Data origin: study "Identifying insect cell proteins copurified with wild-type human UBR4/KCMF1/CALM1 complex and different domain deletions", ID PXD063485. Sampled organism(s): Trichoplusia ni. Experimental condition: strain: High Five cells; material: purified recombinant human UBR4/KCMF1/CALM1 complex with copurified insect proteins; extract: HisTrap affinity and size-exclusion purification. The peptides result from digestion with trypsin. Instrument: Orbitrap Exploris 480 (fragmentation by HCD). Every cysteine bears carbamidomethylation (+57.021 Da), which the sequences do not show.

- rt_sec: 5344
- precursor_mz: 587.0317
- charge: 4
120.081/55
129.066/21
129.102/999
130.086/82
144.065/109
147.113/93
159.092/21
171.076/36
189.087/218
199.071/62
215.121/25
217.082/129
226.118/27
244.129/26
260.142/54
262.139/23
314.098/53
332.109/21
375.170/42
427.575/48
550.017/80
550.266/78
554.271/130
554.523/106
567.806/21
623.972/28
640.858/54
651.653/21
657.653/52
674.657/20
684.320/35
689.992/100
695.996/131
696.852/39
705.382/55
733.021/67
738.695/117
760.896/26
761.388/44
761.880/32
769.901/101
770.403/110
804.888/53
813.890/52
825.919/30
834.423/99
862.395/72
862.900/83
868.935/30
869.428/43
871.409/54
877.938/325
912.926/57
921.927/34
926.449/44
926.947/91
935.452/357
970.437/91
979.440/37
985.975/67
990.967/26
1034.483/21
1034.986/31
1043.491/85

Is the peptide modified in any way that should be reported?
No, none to report.

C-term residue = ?
K, that is, lysine.

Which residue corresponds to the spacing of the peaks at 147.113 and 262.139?
Observed 115.026, residue mass 115.027, matched to aspartate (D).

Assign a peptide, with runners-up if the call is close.
MKDTDSEEEIREAFRVFDK, 0.99

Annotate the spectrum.
147.113 y1+, 262.139 y2+, 640.858 y10++, 427.575 y10+++, 705.382 y11++, 769.901 y12++, 834.423 y13++, 877.938 y14++, 935.452 y15++, 623.972 y15+++, 985.975 y16++, 657.653 y16+++, 1043.491 y17++, 695.996 y17+++, 738.695 y18+++, 554.271 y18++++, 260.142 b2+, 375.170 b3+, 129.102 y1-H2O+, 130.086 y1-NH3+, 244.129 y2-H2O+, 760.896 y12-H2O++, 761.388 y12-NH3++, 868.935 y14-H2O++, 869.428 y14-NH3++, 926.449 y15-H2O++, 926.947 y15-NH3++, 1034.483 y17-H2O++, 1034.986 y17-NH3++, 189.087 internal DT-CO, 199.071 internal DT-H2O, 217.082 internal DT, 314.098 internal DTD-H2O, 332.109 internal DTD, 120.081 immonium F, 554.523 y18++++ 13C, 770.403 y12++ 13C